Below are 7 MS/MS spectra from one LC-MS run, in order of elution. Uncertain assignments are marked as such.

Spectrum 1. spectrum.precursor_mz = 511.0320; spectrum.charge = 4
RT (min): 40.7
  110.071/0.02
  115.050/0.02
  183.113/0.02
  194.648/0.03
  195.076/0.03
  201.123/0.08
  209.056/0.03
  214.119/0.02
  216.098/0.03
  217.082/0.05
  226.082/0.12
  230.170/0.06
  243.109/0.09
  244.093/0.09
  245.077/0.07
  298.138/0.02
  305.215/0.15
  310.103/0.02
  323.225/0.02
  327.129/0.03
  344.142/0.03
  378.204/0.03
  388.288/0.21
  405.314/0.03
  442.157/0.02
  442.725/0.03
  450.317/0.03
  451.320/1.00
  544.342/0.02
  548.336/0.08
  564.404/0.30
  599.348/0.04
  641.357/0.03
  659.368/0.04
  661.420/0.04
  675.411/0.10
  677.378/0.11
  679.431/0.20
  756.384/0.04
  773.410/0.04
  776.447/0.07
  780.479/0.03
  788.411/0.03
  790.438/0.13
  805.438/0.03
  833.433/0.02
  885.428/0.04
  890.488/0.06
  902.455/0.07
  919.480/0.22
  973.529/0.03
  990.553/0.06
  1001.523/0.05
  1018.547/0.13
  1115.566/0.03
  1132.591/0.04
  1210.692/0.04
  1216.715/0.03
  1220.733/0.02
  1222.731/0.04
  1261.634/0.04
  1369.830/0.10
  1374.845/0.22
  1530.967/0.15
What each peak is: 451.32 is y1; 564.40 is y2; 679.43 is y3; 780.48 is y4; 243.11 is b2; 675.41 is b3; 790.44 is b4; 919.48 is b5; 1018.55 is b6; 1132.59 is b7; 1261.63 is b8; 661.42 is y3-18; 226.08 is b2-17; 773.41 is b4-17; 902.46 is b5-17; 1001.52 is b6-17; 1115.57 is b7-17; 990.55 is a6; 214.12 is int. VN; 216.10 is int. NE-28; 217.08 is int. TD; 244.09 is int. NE; 245.08 is int. DE; 548.34 is int. K(tmtpro)D; 659.37 is int. K(tmtpro)DE-18; 677.38 is int. K(tmtpro)DE; 776.45 is int. K(tmtpro)DEV; 805.44 is int. QK(tmtpro)DE; 305.22 is whole tag
Leading candidate: NQK(tmtpro)DEVNETDLK(tmtpro) [high]
Chemical formula: C74[13C]14H147N19[15N]4O31; Theoretical neutral mass: 2040.0984 Da; Intensity explained: 67%; Cleavages seen: 10 of 11; Source protein: Amino acid transporter heavy chain SLC3A2 (Slc3a2, Q794F9)

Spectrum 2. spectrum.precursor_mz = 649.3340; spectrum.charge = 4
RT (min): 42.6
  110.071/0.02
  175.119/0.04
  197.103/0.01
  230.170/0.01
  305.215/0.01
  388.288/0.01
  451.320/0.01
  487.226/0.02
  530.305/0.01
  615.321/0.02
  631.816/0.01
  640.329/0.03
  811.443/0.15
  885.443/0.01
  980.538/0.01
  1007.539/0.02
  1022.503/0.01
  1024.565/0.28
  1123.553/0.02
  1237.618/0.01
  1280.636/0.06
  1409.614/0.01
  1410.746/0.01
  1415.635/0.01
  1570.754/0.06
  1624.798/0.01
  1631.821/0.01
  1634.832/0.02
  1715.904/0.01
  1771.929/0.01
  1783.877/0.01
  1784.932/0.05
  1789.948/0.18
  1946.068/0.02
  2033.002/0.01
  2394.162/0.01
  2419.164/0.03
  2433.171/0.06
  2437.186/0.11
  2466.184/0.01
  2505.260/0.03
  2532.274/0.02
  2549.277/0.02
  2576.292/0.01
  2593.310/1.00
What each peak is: 175.12 is y1; 615.32 is y5; 811.44 is y7; 1024.57 is y9; 1410.75 is y13; 2033.00 is y19; 1570.75 is b12; 1783.88 is b14; 1007.54 is y9-17; 640.33 is y12-18^2+; 1280.64 is b9-17; 110.07 is immonium H; 305.22 is whole tag
Leading candidate: (tmtpro)-QEGAETLELSADGRPVTTHTR + a sodium ion in place of a proton (+21.982 Da) (site open) [low]

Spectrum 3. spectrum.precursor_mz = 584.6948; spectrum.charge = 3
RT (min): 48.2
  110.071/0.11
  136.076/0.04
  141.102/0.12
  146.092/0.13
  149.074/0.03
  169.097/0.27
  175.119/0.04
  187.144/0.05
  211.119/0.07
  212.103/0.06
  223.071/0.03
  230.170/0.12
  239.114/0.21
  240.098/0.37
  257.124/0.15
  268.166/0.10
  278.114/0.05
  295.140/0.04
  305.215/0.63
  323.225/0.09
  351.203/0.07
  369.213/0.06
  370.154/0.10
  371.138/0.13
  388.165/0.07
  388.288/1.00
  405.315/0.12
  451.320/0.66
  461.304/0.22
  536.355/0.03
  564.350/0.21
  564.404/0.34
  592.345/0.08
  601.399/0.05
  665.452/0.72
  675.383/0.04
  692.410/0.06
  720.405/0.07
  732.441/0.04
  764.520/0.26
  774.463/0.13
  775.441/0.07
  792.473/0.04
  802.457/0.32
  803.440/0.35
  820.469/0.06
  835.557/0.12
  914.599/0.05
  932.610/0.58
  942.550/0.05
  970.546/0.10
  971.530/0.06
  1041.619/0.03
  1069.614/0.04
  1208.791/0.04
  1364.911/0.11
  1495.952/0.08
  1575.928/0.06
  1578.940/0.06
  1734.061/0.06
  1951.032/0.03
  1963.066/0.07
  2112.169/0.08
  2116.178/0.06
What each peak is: 451.32 is y1; 564.40 is y2; 665.45 is y3; 764.52 is y4; 835.56 is y5; 932.61 is y6; 1364.91 is y7; 1495.95 is y8; 257.12 is b2; 388.17 is b3; 820.47 is b4; 914.60 is y6-18; 239.11 is b2-18; 240.10 is b2-17; 370.15 is b3-18; 371.14 is b3-17; 802.46 is b4-18; 803.44 is b4-17; 970.55 is b6-18; 971.53 is b6-17; 1069.61 is b7-18; 792.47 is a4; 141.10 is int. PA-28; 169.10 is int. PA; 268.17 is int. PAV; 369.21 is int. PAVT; 536.36 is int. MK(tmtpro)-28; 564.35 is int. MK(tmtpro); 601.40 is int. K(tmtpro)PA; 692.41 is int. QMK(tmtpro); 732.44 is int. MK(tmtpro)PA; 305.22 is whole tag
Leading candidate: QQMK(tmtpro)PAVTIK(tmtpro) [high]
Chemical formula: C66[13C]14H140N16[15N]4O20S; Theoretical neutral mass: 1751.0625 Da; Intensity explained: 67%; Cleavages seen: 8 of 9; Source protein: COMM domain containing 2 (Predicted), isoform CRA_c (Commd2, A6JVG7)

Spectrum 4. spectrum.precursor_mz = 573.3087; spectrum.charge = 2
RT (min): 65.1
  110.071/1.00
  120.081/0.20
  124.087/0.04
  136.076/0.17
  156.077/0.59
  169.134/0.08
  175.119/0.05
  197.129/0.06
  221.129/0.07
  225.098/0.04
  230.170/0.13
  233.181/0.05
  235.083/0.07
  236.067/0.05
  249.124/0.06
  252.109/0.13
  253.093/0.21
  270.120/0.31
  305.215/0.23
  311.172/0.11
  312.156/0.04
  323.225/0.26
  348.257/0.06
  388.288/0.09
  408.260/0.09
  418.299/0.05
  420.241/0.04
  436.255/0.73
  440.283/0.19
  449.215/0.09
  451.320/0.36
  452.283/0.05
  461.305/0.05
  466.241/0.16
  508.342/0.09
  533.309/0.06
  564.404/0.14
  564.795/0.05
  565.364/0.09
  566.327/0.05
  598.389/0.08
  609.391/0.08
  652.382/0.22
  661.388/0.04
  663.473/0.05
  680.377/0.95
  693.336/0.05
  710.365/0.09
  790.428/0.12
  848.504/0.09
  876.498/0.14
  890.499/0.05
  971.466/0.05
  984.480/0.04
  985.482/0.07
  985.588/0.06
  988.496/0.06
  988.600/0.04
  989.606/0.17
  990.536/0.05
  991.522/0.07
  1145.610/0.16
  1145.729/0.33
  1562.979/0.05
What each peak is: 156.08 is y1; 270.12 is y2; 466.24 is y4; 710.37 is y6; 436.26 is b1; 533.31 is b2; 680.38 is b3; 876.50 is b5; 990.54 is b6; 252.11 is y2-18; 253.09 is y2-17; 449.22 is y4-17; 693.34 is y6-17; 408.26 is a1; 652.38 is a3; 848.50 is a5; 564.80 is precursor-17^2+; 1145.61 is precursor; 169.13 is int. PV-28; 197.13 is int. PV; 311.17 is int. PVN; 110.07 is immonium H; 120.08 is immonium F; 305.22 is whole tag
Leading candidate: (tmtpro)-MPFPVNH [fairly high]
Chemical formula: C47[13C]7H81N11[15N]2O12S; Theoretical neutral mass: 1144.6024 Da; Intensity explained: 62%; Cleavages seen: 5 of 6; Source protein: Ubiquitin carboxyl-terminal hydrolase isozyme L1 (Uchl1, Q00981)

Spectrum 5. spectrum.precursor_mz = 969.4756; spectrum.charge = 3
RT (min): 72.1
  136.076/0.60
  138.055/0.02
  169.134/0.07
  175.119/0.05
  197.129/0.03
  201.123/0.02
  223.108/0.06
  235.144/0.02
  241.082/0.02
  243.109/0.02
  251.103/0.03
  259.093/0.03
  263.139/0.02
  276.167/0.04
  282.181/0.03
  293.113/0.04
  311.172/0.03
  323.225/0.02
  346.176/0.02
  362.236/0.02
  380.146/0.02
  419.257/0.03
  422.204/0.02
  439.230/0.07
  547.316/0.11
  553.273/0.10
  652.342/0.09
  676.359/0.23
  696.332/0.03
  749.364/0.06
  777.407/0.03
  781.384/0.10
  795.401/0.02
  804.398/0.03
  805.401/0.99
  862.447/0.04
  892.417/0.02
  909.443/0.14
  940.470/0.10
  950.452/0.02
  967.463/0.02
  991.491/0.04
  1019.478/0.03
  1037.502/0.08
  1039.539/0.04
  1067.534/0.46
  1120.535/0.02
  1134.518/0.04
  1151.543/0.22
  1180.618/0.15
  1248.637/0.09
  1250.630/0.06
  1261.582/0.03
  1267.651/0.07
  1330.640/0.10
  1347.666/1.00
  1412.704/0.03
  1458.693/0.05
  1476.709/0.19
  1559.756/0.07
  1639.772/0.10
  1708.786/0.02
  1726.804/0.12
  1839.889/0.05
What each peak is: 175.12 is y1; 276.17 is y2; 439.23 is y3; 553.27 is y4; 652.34 is y5; 781.38 is y6; 909.44 is y7; 1037.50 is y8; 1151.54 is y9; 1347.67 is y11; 1476.71 is y12; 1639.77 is y13; 1726.80 is y14; 1839.89 is y15; 362.24 is b1; 419.26 is b2; 547.32 is b3; 676.36 is b4; 805.40 is b5; 1067.53 is b7; 1180.62 is b8; 1267.65 is b9; 1559.76 is b11; 422.20 is y3-17; 892.42 is y7-17; 1134.52 is y9-17; 1330.64 is y11-17; 1458.69 is y12-18; 1708.79 is y14-18; 950.45 is b6-18; 1412.70 is b10-18; 777.41 is a5; 1039.54 is a7; 169.13 is int. PV-28; 197.13 is int. PV; 201.12 is int. LS; 223.11 is int. SY-28; 235.14 is int. YV-28; 241.08 is int. EE-18; 243.11 is int. NQ; 251.10 is int. SY; 259.09 is int. EE; 263.14 is int. YV; 293.11 is int. EY; 311.17 is int. PVN; 380.15 is int. SYE; 696.33 is int. PVNQQE; 136.08 is immonium Y
Leading candidate: (tmtpro)-GGQEEYVLSYEPVNQQEVNYTR [high]
Chemical formula: C121[13C]7H193N31[15N]2O44; Theoretical neutral mass: 2905.4055 Da; Intensity explained: 90%; Cleavages seen: 19 of 21; Source protein: Disks large homolog 1 (Dlg1, Q62696)

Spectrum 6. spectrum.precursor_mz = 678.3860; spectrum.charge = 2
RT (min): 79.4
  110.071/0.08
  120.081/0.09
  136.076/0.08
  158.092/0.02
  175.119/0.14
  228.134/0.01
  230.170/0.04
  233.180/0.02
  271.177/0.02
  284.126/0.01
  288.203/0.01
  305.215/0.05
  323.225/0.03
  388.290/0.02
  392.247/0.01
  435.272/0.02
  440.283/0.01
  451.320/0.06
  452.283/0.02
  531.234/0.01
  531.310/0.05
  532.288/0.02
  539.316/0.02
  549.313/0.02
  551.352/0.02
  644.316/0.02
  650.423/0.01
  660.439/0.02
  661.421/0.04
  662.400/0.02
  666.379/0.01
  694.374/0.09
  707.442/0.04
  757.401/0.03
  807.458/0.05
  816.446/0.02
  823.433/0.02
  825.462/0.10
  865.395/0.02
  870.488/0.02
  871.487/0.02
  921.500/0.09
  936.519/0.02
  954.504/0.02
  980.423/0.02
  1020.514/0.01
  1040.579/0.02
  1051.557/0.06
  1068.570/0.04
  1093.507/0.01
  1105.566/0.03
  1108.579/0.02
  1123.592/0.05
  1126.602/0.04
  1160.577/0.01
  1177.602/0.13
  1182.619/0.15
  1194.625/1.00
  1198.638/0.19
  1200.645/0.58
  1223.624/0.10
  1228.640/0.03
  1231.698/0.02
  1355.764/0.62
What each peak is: 175.12 is y1; 288.20 is y2; 435.27 is y3; 549.31 is y4; 662.40 is y5; 825.46 is y6; 954.50 is y7; 531.31 is b2; 694.37 is b3; 807.46 is b4; 921.50 is b5; 1068.57 is b6; 158.09 is y1-17; 271.18 is y2-17; 532.29 is y4-17; 666.38 is a3; 1040.58 is a6; 1355.76 is precursor; 120.08 is immonium F; 136.08 is immonium Y; 305.22 is whole tag
Leading candidate: (tmtpro)-PEYLNFIR [high]
Chemical formula: C58[13C]7H99N13[15N]2O16; Theoretical neutral mass: 1354.7570 Da; Intensity explained: 33%; Cleavages seen: 7 of 7

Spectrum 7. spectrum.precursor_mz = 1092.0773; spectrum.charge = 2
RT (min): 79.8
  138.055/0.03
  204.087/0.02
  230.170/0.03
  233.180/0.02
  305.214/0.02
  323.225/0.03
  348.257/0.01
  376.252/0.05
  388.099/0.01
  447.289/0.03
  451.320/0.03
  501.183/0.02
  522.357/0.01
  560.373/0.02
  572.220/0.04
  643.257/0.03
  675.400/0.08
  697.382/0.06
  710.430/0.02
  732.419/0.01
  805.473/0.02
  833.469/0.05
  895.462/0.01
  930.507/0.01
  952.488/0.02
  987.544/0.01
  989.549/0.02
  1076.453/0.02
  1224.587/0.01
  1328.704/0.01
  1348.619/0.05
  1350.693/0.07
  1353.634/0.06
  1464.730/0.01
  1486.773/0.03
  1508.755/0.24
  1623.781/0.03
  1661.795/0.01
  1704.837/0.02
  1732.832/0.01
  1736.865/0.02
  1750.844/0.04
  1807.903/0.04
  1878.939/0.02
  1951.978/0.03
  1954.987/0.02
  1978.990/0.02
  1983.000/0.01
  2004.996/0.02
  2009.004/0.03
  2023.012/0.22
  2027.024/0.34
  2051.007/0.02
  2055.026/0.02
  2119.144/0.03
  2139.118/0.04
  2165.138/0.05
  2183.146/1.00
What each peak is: nothing assigned
Leading candidate: no peptide assigned

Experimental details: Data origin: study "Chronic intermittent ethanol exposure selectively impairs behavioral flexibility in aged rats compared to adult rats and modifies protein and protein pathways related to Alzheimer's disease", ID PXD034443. Source organism: Rattus norvegicus. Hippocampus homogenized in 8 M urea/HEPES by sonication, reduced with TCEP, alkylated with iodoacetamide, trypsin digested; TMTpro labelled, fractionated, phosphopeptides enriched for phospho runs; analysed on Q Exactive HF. Conditions of this sample: material: hippocampus; time: young adult (8 weeks old at start); tmt mix: ethanol gavage and water gavage rats; fraction: 10. Peptides were generated by digestion with trypsin. Measurements were performed with Q Exactive HF as the instrument.